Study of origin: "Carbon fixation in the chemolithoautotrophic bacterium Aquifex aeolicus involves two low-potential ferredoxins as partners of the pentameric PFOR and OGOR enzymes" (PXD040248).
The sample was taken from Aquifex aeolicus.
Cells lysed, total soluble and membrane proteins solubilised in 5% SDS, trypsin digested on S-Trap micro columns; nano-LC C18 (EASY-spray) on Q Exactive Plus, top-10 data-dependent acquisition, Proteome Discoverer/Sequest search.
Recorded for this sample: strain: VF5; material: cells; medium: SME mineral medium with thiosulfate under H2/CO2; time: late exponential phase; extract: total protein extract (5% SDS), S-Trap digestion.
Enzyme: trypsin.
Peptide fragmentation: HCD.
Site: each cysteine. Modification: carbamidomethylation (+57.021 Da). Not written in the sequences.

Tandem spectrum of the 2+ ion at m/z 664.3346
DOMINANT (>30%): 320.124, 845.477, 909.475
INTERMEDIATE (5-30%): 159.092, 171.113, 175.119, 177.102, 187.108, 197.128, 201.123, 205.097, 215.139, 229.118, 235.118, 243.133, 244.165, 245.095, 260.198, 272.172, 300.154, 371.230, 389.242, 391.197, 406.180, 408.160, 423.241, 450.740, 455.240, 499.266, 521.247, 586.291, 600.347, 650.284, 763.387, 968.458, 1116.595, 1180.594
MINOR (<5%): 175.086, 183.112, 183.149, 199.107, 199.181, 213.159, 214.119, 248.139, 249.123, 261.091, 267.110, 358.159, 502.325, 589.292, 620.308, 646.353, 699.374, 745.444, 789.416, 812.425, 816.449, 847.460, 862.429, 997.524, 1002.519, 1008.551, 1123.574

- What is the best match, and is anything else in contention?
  {"FGDVPM[Oxidation]YIELK": "99%"}

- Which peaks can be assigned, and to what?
  320.124,b3
909.475,y7
845.477,y7-64
455.240,y7^2+
205.097,b2
650.284,internal PM[Oxidation]YIE
215.139,internal IE-28
260.198,y2
177.102,a2
408.160,internal PM[Oxidation]Y
243.133,internal IE
1116.595,y10-64
245.095,internal PM[Oxidation]
389.242,y3
521.247,internal PM[Oxidation]YI
423.241,y7-64^2+
197.128,internal VP
1180.594,y10
371.230,y3-18
502.325,y4
812.425,y6
1123.574,y9
1008.551,y8

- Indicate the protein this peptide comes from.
  Myo-inositol-1-phosphate synthase GAPDH-like domain-containing protein (aq_1763, O67641), residues 288 to 298.

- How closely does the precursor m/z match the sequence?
  The error is +1.3 ppm relative to the theoretical m/z of 664.3338.

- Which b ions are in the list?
  b2 and b3.